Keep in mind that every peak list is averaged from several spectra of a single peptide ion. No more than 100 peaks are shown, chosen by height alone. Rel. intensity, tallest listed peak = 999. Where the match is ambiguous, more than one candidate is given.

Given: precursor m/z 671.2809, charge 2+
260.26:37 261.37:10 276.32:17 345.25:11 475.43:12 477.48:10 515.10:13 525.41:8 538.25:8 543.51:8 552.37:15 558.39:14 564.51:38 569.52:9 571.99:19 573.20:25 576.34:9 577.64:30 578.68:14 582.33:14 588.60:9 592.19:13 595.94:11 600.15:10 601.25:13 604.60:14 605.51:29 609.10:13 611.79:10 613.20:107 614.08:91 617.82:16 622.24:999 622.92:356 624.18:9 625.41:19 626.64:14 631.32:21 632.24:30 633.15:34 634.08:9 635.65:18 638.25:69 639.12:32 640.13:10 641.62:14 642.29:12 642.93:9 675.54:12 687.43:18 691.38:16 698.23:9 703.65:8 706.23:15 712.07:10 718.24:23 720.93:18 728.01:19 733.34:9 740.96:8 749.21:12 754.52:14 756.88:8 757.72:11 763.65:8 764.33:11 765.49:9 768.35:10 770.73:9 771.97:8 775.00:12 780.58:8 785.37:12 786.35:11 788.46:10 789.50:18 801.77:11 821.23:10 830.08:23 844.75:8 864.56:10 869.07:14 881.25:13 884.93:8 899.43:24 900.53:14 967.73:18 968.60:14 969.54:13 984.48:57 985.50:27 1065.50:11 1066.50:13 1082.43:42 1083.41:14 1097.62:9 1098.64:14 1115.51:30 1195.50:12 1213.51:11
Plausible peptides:
- KFS(ph)NSC(cam)YDLK (0.90)
- KFSNS(ph)C(cam)YDLK (0.10)
Modified residues: phosphorylation on S3 and carbamidomethylation on C6
Calculated monoisotopic mass: 1340.5472 Da
Stretches of unproven order: K1-S3, N4-D8, L9-K10
Interpreted peaks (top candidate):
622.24 → prec-H3PO4²⁺
984.48 → b8-H3PO4
1082.43 → b8
260.26 → y2
1115.51 → y9-H3PO4
985.50 → b8-H3PO4 iso1
899.43 → y7
900.53 → y7 iso1
1083.41 → b8 iso1

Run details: Sample from Plasmodium falciparum. Fragmentation used: CID. MS2 resolution: low (0.5 m/z tolerance).